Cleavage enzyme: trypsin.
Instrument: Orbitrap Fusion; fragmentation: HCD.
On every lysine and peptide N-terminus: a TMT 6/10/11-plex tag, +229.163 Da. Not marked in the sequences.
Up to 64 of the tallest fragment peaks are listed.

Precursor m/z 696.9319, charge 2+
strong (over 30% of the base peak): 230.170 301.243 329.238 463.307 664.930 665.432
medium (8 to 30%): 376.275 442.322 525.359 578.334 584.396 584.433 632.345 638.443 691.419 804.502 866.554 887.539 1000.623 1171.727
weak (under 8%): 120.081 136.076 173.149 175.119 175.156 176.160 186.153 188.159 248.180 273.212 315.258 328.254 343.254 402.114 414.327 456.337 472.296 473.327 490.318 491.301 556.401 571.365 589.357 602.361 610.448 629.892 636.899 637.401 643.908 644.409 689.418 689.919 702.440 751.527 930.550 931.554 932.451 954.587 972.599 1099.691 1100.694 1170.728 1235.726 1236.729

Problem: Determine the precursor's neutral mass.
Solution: 1391.849 Da, the result of (m/z minus 1.00728) times 2.

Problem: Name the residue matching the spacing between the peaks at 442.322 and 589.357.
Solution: The separation is 147.035, consistent with methionine (M) with oxidation at residue mass 147.035.

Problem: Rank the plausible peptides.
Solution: VLM[Oxidation]ILDSK
Probability correct: 0.99

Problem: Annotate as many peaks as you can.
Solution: 230.170 tag ion, 301.243 a(1), 329.238 b(1), 376.275 y(1), 414.327 a(2), 442.322 b(2), 463.307 y(2), 525.359 b(3)-CH4SO, 578.334 y(3), 589.357 b(3), 638.443 b(4)-CH4SO, 664.930 prec-CH4SO²⁺, 665.432 prec-CH4SO²⁺ iso1, 691.419 y(4), 702.440 b(4), 751.527 b(5)-CH4SO, 804.502 y(5), 866.554 b(6)-CH4SO, 887.539 y(6)-CH4SO, 930.550 b(6), 931.554 b(6) iso1, 1000.623 y(7)-CH4SO

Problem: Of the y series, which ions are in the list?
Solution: y1, y2, y3, y4 and y5.

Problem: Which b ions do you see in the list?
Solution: b1, b2, b3, b4 and b6.

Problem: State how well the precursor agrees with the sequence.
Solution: The error is +2.1 ppm relative to the theoretical m/z of 696.9305.